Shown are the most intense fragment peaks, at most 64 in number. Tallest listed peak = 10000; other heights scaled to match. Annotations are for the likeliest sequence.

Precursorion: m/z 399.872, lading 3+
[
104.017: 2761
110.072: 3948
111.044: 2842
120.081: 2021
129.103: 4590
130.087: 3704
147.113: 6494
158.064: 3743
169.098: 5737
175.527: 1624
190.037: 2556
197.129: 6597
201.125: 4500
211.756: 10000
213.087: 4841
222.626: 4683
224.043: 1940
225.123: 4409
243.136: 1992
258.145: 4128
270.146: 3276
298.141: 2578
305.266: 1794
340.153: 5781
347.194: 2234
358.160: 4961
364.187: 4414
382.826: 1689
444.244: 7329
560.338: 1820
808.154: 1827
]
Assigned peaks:
m/z 129.10: y1-H2O
m/z 130.09: y1-NH3
m/z 147.11: y1
m/z 169.10: AP internal
m/z 213.09: PD internal
m/z 222.63: y4^2+
m/z 225.12: b2-H2O
m/z 243.14: b2
m/z 258.15: y5^2+
m/z 298.14: PAE internal
m/z 340.15: b3-H2O
m/z 347.19: y3
m/z 358.16: b3
m/z 364.19: y7^2+
m/z 444.24: y4
Hits:
  ELDLPDAPAEK [very strong, 99%]
Molecular formula: C52H84N12O20 | Calculated mass: 1196.5925 Da | Intensity explained: 56% | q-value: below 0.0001 | Protein's organism: Bacillus subtilis | Observed mass: 1196.594 Da

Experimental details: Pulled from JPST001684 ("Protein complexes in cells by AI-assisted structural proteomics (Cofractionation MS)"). The sample analysed here came from Bacillus subtilis subsp. subtilis str. 168. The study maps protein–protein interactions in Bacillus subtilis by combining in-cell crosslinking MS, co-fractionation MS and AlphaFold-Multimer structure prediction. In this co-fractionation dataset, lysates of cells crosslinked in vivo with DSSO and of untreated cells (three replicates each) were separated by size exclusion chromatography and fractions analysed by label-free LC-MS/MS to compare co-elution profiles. Recorded for this sample: strain: 168. The protein sample was treated with trypsin for digestion. Mass spectrometer: Q Exactive.